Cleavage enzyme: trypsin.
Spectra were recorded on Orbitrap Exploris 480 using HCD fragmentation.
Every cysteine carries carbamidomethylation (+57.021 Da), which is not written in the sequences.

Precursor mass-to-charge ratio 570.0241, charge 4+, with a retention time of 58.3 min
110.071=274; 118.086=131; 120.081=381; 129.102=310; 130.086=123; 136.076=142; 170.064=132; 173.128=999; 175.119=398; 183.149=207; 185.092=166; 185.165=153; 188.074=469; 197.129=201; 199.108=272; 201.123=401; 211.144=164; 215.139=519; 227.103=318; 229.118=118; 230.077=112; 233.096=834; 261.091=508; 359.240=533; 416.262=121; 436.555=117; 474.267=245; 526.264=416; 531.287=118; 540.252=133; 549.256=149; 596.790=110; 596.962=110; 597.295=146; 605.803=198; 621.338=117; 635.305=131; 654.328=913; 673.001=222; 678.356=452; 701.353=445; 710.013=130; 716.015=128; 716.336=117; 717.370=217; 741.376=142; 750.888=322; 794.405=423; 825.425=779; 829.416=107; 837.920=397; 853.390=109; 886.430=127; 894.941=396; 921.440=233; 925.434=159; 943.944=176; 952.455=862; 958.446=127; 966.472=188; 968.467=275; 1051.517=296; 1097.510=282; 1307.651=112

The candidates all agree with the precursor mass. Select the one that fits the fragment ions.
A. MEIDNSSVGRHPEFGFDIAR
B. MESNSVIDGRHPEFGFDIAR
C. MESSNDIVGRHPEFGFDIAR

(A)

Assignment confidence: very high
Labelled peaks: 110.071 is imm. H, 120.081 is imm. F, 175.119 is y(1), 199.108 is internal PE-28, 227.103 is internal PE, 229.118 is internal ID, 230.077 is internal DN, 233.096 is a(2), 261.091 is b(2), 359.240 is y(3), 474.267 is y(4), 526.264 is y(9)^2+, 596.962 is y(16)^3+, 597.295 is y(16)^3+ isotope, 621.338 is y(5), 635.305 is y(17)^3+, 673.001 is y(18)^3+, 678.356 is y(6), 701.353 is y(12)^2+, 716.015 is y(19)^3+, 750.888 is y(13)^2+, 794.405 is y(14)^2+, 825.425 is y(7), 837.920 is y(15)^2+, 886.430 is y(16)-17^2+, 894.941 is y(16)^2+, 943.944 is y(17)-17^2+, 952.455 is y(17)^2+, 1051.517 is y(9)
Probable second peptide in the scan: SLTTPLEGGHWDIQR [z=3] - 201.123 is b(2), 416.262 is y(3), 531.287 is y(4), 717.370 is y(5), 968.467 is y(8), 1097.510 is y(9), 1307.651 is y(11)